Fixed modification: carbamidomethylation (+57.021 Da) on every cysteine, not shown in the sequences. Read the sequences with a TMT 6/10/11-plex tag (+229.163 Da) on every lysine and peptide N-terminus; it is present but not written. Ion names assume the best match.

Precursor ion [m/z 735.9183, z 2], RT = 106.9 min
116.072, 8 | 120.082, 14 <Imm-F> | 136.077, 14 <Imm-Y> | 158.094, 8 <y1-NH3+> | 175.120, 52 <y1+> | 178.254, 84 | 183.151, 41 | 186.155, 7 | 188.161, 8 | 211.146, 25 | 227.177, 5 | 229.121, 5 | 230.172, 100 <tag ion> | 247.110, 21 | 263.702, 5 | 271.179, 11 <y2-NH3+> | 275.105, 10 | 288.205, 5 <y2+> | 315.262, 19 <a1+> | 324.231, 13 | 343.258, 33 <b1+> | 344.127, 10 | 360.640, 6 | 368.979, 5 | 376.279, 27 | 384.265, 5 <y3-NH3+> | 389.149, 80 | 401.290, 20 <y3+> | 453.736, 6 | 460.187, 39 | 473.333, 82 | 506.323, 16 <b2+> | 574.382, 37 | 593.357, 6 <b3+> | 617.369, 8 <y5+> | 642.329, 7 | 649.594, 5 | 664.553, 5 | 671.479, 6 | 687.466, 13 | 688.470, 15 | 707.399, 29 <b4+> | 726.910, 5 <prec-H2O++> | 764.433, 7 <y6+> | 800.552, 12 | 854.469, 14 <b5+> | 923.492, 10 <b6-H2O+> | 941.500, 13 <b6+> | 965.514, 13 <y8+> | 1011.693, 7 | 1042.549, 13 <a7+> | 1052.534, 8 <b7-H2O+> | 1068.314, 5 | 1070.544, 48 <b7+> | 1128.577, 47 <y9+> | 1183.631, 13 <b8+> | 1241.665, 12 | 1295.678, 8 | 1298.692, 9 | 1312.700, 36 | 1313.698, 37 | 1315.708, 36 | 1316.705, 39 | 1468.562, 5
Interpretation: LYSNFSELLR - 99%
Theoretical neutral mass: 1469.8081 Da | Precursor error: +9.5 ppm | Explained intensity: 40% | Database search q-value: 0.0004 | Protein's organism: Desulfitobacterium hafniense | Order taken from the database: none

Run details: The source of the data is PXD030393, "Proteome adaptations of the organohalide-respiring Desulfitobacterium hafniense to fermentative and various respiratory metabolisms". Source species: Desulfitobacterium hafniense DCB-2. The sample: strain: DCB-2; material: cells; extract: OFF-Gel peptide fraction; fraction: 06. The peptides result from digestion with trypsin. The instrument in this experiment was Orbitrap Fusion Lumos; ions were fragmented by HCD.